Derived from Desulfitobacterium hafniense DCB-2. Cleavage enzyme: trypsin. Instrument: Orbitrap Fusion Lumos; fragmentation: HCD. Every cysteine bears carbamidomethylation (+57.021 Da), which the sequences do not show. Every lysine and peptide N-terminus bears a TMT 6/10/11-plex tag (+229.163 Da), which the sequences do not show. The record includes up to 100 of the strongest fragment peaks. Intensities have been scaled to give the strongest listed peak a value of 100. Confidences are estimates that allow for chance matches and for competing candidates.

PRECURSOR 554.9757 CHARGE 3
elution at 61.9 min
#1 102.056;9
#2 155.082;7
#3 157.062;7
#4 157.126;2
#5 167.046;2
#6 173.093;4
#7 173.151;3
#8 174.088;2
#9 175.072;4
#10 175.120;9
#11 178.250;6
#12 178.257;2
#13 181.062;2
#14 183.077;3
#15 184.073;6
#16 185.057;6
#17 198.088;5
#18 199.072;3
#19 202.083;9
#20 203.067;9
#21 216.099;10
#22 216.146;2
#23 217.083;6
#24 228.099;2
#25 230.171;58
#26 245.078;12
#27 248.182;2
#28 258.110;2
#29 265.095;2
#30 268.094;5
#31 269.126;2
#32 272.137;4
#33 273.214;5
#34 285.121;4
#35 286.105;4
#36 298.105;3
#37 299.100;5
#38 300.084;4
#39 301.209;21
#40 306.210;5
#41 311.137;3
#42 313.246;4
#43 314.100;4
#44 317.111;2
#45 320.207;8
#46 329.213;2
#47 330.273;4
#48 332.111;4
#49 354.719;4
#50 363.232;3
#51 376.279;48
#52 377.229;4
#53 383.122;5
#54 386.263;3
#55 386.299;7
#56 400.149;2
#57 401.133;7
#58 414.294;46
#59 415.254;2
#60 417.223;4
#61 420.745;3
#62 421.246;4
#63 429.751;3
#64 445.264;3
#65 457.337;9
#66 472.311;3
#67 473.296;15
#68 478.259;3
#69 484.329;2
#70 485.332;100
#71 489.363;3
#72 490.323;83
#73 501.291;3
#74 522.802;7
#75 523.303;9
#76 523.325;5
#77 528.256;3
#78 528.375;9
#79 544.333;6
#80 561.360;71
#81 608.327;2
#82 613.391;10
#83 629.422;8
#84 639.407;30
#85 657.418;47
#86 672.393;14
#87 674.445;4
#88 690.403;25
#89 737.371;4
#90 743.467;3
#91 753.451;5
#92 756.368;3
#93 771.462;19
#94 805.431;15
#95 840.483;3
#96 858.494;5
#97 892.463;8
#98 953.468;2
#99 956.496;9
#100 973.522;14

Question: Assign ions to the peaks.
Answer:
  102.056 imm E
  155.082 int. AT-H2O
  173.093 int. AT
  174.088 int. NS-CO
  175.072 int. SD-CO
  184.073 int. NS-H2O
  185.057 int. SD-H2O
  198.088 int. TN-H2O
  202.083 int. NS
  203.067 int. SD
  216.099 int. TN
  217.083 int. DE-CO
  230.171 cleaved tag
  245.078 int. DE
  273.214 a1
  299.100 int. NSD-H2O
  301.209 b1
  314.100 int. SDE-H2O
  317.111 int. NSD
  332.111 int. SDE
  376.279 y1
  386.299 a2
  414.294 b2
  457.337 a3
  472.311 y2-H2O
  473.296 y2-NH3
  485.332 b3
  490.323 y2
  544.333 y3-NH3
  561.360 y3
  629.422 a5
  639.407 b5-H2O
  657.418 b5
  672.393 y4-H2O
  690.403 y4
  743.467 a6
  753.451 b6-H2O
  771.462 b6
  805.431 y5
  840.483 b7-H2O
  858.494 b7
  892.463 y6
  956.496 b8-NH3
  973.522 b8

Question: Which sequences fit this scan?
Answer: ALAATNSDEANK
Estimated probability: 0.99

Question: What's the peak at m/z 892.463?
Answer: The peak at m/z 892.463 is y6: the last 6 residues (SDEANK), charge 1+.